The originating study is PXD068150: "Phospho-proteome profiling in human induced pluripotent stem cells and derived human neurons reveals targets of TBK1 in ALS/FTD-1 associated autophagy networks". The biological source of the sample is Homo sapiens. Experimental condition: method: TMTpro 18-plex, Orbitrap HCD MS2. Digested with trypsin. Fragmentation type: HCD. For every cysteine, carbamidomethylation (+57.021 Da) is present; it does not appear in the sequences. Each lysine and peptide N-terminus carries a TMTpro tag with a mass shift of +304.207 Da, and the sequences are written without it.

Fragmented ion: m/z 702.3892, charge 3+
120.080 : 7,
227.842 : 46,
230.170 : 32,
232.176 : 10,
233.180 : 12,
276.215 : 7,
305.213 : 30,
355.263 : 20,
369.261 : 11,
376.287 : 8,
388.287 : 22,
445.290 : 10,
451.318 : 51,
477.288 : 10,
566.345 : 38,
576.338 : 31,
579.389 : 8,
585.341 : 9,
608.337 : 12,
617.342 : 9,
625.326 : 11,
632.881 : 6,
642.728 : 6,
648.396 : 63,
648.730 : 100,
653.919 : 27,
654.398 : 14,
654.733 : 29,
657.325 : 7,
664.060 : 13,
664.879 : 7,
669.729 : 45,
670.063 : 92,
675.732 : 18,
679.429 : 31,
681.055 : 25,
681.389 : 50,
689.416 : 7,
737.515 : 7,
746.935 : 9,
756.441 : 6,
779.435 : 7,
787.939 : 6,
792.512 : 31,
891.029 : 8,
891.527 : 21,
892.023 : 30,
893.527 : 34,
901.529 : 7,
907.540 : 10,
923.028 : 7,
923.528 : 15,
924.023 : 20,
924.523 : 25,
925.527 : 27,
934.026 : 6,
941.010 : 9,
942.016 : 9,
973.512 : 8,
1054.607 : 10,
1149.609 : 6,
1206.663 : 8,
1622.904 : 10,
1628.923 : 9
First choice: KM(+15.99)S(+79.97)FDIIDK (confidence 99%)
Modified residues: oxidation on M2 and phosphorylation on S3
Molecular formula: C73[13C]21H157N14[15N]6O28PS
Monoisotopic mass: 2104.1461 Da
Precursor mass error: -0.2 ppm
Bonds covered: 7 of 8
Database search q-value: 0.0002
Source protein: SURP and G-patch domain-containing protein 2 (SUGP2, Q8IX01)
Observed mass: 2104.146 Da
Annotated peaks:
  120.080 imm F
  305.213 tag ion
  369.261 b1 2+
  451.318 y1
  477.288 b3-H3PO4 2+
  566.345 y2
  608.337 b5-H3PO4 2+
  657.325 b5 2+
  664.879 b6-H3PO4 2+
  669.729 prec-H3PO4 3+
  670.063 prec-H3PO4 3+ M+1
  679.429 y3
  681.055 prec-CH4SO 3+
  681.389 prec-CH4SO 3+ M+1
  737.515 b1
  792.512 y4
  907.540 y5
  1054.607 y6